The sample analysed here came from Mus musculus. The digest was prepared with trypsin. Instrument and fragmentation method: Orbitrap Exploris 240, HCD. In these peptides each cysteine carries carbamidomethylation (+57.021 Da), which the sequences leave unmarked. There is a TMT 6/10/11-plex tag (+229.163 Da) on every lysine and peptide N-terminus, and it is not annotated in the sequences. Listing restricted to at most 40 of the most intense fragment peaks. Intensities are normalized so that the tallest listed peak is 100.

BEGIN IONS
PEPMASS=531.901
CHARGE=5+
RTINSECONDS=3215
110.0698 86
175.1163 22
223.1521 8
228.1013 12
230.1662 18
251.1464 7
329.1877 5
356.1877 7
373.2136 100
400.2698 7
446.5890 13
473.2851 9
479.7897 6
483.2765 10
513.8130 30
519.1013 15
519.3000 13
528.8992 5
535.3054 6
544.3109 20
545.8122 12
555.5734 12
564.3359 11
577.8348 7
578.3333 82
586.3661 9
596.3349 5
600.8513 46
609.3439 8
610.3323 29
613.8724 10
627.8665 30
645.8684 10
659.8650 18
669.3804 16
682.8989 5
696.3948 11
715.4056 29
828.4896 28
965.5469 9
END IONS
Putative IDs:
1) LGM[Oxidation]AKN[Deamidated]EVHLEIKDPTR: 95%
PTMs: oxidation on M3 and deamidation on N6; Chemical formula: C108[13C]12H202N27[15N]3O34S; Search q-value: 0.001; Protein: Neuronal cell adhesion molecule (Nrcam, Q810U4)
Annotated peaks: imm H = 110.0698, y1+ = 175.1163, int(HL-CO) = 223.1521, whole tag = 230.1662, int(HL) = 251.1464, y3-NH3+ = 356.1877, y3+ = 373.2136, b2+ = 400.2698, y9+++ = 446.5890, int(KN[Deamidated]) = 473.2851, y6++ = 479.7897, precursor-CH4SO^5 = 519.1013, precursor-CH4SO^5 isotope = 519.3000, y7-H2O++ = 535.3054, y7++ = 544.3109, b6++ = 545.8122, int(IKD) = 586.3661, y8++ = 600.8513, b7++ = 610.3323, b8++ = 659.8650, y9++ = 669.3804, int(EIKD) = 715.4056